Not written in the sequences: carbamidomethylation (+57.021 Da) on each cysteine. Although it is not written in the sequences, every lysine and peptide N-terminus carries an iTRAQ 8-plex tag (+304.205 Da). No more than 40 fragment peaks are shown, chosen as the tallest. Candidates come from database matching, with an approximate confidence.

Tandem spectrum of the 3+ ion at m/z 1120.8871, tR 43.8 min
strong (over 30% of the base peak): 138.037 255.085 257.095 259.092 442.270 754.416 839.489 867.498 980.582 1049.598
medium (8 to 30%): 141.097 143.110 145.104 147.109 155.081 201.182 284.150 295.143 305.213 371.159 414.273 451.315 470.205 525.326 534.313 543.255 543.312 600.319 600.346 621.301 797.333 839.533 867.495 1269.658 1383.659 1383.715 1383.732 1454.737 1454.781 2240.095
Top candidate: HTGPGILSMANAGPGTN[+0.9840]GSQFFICTSK via the M+1 peak (60%) or HTGPGILSMANAGPGTN[+0.9840]GSQ[+0.9840]FFICTSK (15%)
Fragment matches, assuming the first: 1049.598 (b8-H2O) | 442.270 (b1) | 980.582 (b7) | 867.498 (b6) | 754.416 (b5) | 534.313 (b8++) | 600.346 (b3) | 1383.732 (b11) | 451.315 (y1) | 305.213 (cleaved tag) | 414.273 (a1) | 543.312 (b2) | 1454.781 (b12)

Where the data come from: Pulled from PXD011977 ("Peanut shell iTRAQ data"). organism=Arachis hypogaea. The sample: run type: fraction series; material: shell; extract: high-pH reversed-phase peptide fraction; itraq channels: mixed treatment conditions. The digesting enzyme was trypsin. Spectra were acquired on TripleTOF 5600.